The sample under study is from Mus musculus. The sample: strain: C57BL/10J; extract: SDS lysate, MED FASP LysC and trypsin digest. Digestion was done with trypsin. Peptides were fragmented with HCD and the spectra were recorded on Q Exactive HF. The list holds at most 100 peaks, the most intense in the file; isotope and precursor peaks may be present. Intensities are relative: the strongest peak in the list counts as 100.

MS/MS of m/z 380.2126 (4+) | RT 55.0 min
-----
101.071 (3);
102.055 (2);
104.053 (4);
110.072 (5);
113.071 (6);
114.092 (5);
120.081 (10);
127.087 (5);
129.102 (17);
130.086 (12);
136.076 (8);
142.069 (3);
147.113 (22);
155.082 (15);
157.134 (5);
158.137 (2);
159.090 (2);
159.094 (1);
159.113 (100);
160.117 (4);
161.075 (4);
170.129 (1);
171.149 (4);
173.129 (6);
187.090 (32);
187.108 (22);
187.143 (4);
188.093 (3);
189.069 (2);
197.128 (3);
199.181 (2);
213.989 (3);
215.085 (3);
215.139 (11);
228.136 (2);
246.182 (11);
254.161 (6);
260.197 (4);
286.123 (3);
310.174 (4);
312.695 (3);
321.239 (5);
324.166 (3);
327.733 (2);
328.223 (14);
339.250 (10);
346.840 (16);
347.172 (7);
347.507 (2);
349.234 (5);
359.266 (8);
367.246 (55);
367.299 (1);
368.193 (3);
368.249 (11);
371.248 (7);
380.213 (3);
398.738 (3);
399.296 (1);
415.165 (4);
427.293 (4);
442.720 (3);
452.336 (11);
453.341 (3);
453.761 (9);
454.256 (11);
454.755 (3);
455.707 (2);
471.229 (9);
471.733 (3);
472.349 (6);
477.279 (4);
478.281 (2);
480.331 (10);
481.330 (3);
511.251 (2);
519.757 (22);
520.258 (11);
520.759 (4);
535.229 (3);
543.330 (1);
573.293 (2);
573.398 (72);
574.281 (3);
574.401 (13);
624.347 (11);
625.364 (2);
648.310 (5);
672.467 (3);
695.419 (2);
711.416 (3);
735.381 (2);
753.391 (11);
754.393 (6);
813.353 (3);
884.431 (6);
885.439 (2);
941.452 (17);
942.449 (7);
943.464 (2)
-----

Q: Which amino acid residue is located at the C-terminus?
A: Lysine, symbol K.

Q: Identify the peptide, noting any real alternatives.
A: RPIIPGMEFSRSK [near certain]

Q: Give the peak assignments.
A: 147.113 is y1, 477.279 is y4, 624.347 is y5, 753.391 is y6, 884.431 is y7, 442.720 is y7^2+, 941.452 is y8, 471.229 is y8^2+, 519.757 is y9^2+, 346.840 is y9^3+, 254.161 is b2, 367.246 is b3, 480.331 is b4, 129.102 is y1-H2O, 130.086 is y1-NH3, 735.381 is y6-H2O, 368.193 is y6-H2O^2+, 349.234 is b3-H2O, 339.250 is a3, 452.336 is a4, 380.213 is precursor^4+, 286.123 is int. PGM, 415.165 is int. PGME, 102.055 is E immonium, 104.053 is M immonium, 120.081 is F immonium, 347.172 is y9^3+ 13C, 347.507 is y9^3+ 13C2, 368.249 is b3 13C, 453.341 is a4 13C, 471.733 is y8^2+ 13C, 478.281 is y4 13C, 481.330 is b4 13C, 520.258 is y9^2+ 13C, 520.759 is y9^2+ 13C2, 754.393 is y6 13C, 885.439 is y7 13C, 942.449 is y8 13C

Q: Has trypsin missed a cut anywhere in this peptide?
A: n = 1; after R11.